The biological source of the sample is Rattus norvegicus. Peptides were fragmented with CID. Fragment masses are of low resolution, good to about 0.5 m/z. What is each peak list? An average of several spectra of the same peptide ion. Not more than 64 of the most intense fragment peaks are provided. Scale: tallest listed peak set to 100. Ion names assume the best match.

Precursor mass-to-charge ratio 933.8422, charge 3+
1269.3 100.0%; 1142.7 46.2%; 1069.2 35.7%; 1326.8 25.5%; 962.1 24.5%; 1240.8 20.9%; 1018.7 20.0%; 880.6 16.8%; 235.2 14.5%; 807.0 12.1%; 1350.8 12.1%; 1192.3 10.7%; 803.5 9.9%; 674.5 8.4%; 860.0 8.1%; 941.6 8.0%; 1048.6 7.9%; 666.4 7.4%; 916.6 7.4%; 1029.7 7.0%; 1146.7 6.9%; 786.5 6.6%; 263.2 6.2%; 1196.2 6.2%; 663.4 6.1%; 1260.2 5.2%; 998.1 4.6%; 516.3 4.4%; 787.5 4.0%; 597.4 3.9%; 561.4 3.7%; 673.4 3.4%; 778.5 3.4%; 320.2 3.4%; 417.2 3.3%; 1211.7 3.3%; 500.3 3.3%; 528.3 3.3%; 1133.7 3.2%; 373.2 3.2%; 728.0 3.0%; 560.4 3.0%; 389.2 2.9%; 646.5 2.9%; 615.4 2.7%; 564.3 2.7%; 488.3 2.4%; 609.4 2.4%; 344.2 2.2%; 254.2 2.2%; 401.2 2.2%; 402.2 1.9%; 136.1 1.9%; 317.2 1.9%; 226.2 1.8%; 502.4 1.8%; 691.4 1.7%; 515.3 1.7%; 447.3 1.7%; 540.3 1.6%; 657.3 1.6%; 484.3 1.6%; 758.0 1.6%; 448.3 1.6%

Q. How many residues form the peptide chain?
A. Number of residues: 25.

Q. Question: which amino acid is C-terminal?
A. K (lysine).

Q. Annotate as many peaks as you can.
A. 609.4 -> y5, 666.4 -> y6 +G, 803.5 -> y7 +H, 916.6 -> y8 +L, 1029.7 -> y9 +I, 615.4 -> y11^2+ +TV, 1326.8 -> y12 +P, 728.0 -> y13^2+ +K, 778.5 -> y14^2+ +T, 807.0 -> y15^2+ +G, 880.6 -> y16^2+ +F, 962.1 -> y17^2+ +Y, 1018.7 -> y18^2+ +L, 1069.2 -> y19^2+ +T, 1142.7 -> y20^2+ +F, 1192.3 -> y21^2+ +V, 1240.8 -> y22^2+ +P, 1269.3 -> y23^2+ +G, 1350.8 -> y24^2+ +Y, 263.2 -> b2 +VY, 320.2 -> b3 +G, 417.2 -> b4 +P, 516.3 -> b5 +V, 663.4 -> b6 +F, 1211.7 -> y11-18, 1133.7 -> y20-18^2+, 1260.2 -> y23-18^2+, 235.2 -> a2, 389.2 -> a4, 488.3 -> a5, 136.1 -> imm(Y)

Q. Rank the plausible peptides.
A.
- VYGPVFTLYFGTKPTVILHGYEAVK (confidence 0.99)

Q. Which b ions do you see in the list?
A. b2, b3, b4, b5 and b6.

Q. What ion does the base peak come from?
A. The ion y23^2+ accounts for m/z 1269.3: the last 23 residues (GPVFTLYFGTKPTVILHGYEAVK), charge 2+.

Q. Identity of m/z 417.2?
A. The peak at m/z 417.2 is b4: the first 4 residues (VYGP), charge 1+.